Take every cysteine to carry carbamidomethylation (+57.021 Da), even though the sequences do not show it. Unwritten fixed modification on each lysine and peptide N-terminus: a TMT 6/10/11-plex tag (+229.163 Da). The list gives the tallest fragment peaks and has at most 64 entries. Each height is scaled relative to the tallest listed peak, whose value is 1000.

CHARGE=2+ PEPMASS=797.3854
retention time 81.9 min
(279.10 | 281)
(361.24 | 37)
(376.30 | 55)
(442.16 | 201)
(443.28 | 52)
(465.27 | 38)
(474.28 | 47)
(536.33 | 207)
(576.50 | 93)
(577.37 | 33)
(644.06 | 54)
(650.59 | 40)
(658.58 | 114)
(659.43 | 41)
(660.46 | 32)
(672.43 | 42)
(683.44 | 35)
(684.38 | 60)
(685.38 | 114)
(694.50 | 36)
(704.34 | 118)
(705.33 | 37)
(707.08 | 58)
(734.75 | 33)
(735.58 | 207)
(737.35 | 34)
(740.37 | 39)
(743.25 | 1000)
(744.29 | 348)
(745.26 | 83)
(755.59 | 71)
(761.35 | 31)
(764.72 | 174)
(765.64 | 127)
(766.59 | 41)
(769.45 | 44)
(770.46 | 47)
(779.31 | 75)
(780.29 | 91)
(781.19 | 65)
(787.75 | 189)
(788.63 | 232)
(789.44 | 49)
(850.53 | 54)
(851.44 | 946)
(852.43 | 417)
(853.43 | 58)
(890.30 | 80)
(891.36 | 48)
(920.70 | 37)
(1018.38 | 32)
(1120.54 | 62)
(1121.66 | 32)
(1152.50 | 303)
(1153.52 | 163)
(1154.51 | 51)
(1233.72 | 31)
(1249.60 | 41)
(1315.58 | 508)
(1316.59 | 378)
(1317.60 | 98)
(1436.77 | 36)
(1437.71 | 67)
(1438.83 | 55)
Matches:
1. AFQQFP[+15.9949]GMYPY (70%)
2. AFQQFPGM[+15.9949]YPY (25%)
Localization is not certain.
Protein match: Photosystem II extrinsic protein U (psbU, Q31M07)
Taxon: Synechococcus elongatus
Neutral mass: 1592.756 Da
Matched peaks for the first candidate: 279.10 y2, 442.16 y3, 743.25 y6, 890.30 y7, 1018.38 y8, 704.34 b4, 851.44 b5, 1152.50 b8, 1315.58 b9, 788.63 precursor-H2O++, 443.28 y3 13C, 705.33 b4 13C, 744.29 y6 13C, 852.43 b5 13C, 891.36 y7 13C, 1153.52 b8 13C, 1316.59 b9 13C

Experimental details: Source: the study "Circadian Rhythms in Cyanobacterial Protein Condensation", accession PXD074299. Sampled organism(s): Synechococcus elongatus PCC 7942 = FACHB-805. The sample: strain: PCC 7942; time: dusk; extract: insoluble pellet fraction. Proteins were digested with trypsin. MS instrument: Orbitrap Fusion Lumos | fragmentation: CID. Expect fragment mass errors of up to 0.5 m/z.